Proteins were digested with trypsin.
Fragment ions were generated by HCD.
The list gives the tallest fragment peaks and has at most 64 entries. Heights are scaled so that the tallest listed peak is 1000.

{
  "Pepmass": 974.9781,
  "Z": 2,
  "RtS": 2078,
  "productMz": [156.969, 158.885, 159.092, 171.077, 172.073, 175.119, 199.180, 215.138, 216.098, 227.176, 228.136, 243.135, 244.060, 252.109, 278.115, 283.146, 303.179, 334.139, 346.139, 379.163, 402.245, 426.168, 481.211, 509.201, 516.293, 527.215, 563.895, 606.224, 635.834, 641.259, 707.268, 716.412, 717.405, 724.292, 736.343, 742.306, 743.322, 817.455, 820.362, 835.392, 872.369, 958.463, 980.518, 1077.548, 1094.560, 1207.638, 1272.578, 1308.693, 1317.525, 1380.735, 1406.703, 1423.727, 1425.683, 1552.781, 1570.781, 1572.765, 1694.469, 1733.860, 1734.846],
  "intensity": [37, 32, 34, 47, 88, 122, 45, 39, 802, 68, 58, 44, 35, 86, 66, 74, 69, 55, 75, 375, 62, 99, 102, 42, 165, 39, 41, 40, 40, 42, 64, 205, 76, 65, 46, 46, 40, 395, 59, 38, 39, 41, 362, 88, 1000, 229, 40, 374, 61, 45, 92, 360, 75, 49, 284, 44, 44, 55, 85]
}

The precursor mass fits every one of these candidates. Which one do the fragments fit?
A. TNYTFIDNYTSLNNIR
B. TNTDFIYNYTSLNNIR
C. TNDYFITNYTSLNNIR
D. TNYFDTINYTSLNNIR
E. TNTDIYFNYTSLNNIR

Candidate D, TNYFDTINYTSLNNIR.

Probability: 99%
Peak assignments: 175.119: y1; 215.138: internal TI; 216.098: b2; 228.136: internal IN; 278.115: internal NY; 379.163: b3; 402.245: y3; 426.168: internal YFD; 509.201: b4-NH3; 516.293: y4; 527.215: internal YFDT; 641.259: b5; 716.412: y6; 724.292: b6-H2O; 742.306: b6; 817.455: y7; 980.518: y8; 1094.560: y9; 1207.638: y10; 1308.693: y11; 1406.703: y12-NH3; 1423.727: y12; 1552.781: y13-H2O; 1570.781: y13; 1733.860: y14